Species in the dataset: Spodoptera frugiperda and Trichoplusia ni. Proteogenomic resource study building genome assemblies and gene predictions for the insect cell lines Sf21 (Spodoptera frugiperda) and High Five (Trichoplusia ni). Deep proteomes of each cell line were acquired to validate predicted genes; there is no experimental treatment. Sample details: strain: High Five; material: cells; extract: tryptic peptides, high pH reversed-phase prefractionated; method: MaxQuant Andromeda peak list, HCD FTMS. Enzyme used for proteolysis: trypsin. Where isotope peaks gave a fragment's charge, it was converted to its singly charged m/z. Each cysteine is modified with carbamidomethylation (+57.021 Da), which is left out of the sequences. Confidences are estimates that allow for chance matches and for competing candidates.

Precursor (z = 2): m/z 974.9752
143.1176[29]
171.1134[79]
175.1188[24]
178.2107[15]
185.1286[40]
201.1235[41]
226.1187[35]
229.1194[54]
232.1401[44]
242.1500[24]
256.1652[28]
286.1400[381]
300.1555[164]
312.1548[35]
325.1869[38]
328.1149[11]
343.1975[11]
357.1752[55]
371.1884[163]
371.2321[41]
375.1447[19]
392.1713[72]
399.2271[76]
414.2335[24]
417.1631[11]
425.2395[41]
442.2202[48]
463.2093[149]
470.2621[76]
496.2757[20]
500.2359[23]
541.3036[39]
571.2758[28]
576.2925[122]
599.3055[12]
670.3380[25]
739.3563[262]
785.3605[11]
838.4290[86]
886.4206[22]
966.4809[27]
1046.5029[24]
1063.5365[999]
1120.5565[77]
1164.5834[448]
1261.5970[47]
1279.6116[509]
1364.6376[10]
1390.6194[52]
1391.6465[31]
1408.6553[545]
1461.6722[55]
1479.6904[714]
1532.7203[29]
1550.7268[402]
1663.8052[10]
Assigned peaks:
- 175.1188: y(1) +R
- 232.1401: y(2) +G
- 392.1713: y(3) +C
- 463.2093: y(4) +A
- 576.2925: y(5) +L
- 739.3563: y(6) +Y
- 838.4290: y(7) +V
- 966.4809: y(8) +Q
- 1063.5365: y(9) +P
- 1164.5834: y(10) +T
- 1279.6116: y(11) +D
- 1408.6553: y(12) +E
- 1479.6904: y(13) +A
- 1550.7268: y(14) +A
- 1663.8052: y(15) +L
- 171.1134: b(2) +VA
- 286.1400: b(3) +D
- 399.2271: b(4) +L
- 470.2621: b(5) +A
- 541.3036: b(6) +A
- 670.3380: b(7) +E
- 785.3605: b(8) +D
- 886.4206: b(9) +T
- 375.1447: y(3)-NH3
- 1046.5029: y(9)-NH3
- 1261.5970: y(11)-H2O
- 1461.6722: y(13)-H2O
- 1532.7203: y(14)-H2O
- 143.1176: a(2)
- 371.2321: a(4)
- 185.1286: int. LA
- 201.1235: int. DL-CO
- 226.1187: int. PQ
- 229.1194: int. DL
- 256.1652: int. LAA
- 300.1555: int. ADL
- 325.1869: int. PQV
- 417.1631: int. AEDT
Peptide call: VADLAAEDTPQVYLACGR (confident)
Modified residues: only the fixed ones
Monoisotopic mass: 1947.9360 Da
Bonds covered: 16 of 17
Order not shown by the fragments: V1-A2